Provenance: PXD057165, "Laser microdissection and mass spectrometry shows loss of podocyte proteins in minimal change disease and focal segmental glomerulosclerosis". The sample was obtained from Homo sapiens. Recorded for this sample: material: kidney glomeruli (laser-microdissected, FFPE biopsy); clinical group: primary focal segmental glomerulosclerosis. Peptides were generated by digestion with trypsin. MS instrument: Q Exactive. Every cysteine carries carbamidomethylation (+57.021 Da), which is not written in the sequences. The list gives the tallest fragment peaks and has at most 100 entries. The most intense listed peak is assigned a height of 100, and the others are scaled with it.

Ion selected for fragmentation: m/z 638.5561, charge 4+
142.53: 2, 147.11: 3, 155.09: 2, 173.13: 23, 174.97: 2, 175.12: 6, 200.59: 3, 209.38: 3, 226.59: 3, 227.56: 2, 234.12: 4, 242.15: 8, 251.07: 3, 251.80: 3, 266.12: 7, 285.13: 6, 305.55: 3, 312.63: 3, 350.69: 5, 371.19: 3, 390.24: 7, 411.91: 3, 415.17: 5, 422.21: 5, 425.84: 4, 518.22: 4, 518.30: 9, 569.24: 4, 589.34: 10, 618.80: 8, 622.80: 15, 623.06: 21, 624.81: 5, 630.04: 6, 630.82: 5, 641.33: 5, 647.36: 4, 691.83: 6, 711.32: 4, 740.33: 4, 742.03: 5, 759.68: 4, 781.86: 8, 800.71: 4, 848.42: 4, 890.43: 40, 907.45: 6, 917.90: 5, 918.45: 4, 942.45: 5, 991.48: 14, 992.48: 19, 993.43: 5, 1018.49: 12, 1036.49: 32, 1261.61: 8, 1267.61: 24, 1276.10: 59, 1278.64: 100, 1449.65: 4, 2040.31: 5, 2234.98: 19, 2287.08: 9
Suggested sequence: no reliable match